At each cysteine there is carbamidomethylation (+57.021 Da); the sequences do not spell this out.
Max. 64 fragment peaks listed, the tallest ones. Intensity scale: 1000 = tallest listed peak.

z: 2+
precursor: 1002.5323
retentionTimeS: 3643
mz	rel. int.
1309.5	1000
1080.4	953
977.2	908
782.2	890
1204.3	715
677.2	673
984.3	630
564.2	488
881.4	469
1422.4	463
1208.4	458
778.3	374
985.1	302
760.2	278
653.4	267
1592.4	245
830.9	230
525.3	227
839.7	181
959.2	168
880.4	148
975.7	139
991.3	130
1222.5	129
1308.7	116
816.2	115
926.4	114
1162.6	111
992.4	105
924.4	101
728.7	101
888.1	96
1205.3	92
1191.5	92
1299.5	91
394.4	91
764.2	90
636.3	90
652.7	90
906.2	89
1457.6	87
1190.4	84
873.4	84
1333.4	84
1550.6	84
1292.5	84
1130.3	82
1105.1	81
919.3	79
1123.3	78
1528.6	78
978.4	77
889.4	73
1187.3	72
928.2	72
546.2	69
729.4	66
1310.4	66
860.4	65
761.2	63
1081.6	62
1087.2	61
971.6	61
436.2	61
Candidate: EPVQQLTQAQVEQMQLK[Label:13C(6)]
Est. probability: 0.99
Molecular formula: C79[13C]6H144N24O29S
Theoretical neutral mass: 2003.0453 Da
Precursor error: +2.4 ppm
Backbone bonds with an ion: 11 of 16
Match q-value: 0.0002
Protein: Spermidine synthase (Srm, Q64674)
Protein positions: 261-277
Measured neutral mass: 2003.050 Da
Residues the ladder does not order: E1-P2, A9-Q10, M14-K17
Annotated peaks:
525.3 → y4+
653.4 → y5+
782.2 → y6+
881.4 → y7+
1080.4 → y9+
1208.4 → y10+
1309.5 → y11+
1422.4 → y12+
1550.6 → y13+
839.7 → y14++
889.4 → y15++
924.4 → b8+
1123.3 → b10+
1222.5 → b11+
636.3 → y5-NH3+
764.2 → y6-H2O+
1190.4 → y10-H2O+
1191.5 → y10-NH3+
1292.5 → y11-NH3+
830.9 → y14-H2O++
880.4 → y15-H2O++
436.2 → b4-H2O+
564.2 → b5-H2O+
677.2 → b6-H2O+
778.3 → b7-H2O+
906.2 → b8-H2O+
1204.3 → b11-H2O+
1333.4 → b12-H2O+
1081.6 → y9+ isotope
1205.3 → b11-H2O+ isotope
1310.4 → y11+ isotope

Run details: Sample origin: Mus musculus. Conditions of this sample: strain: TtT/GF; material: cultured cells; silac mix: vehicle (light) and TGFβ (heavy); fraction: fraction 3. Protease: trypsin. Instrument of acquisition: LTQ Orbitrap. Expect fragment mass errors of up to 0.5 m/z.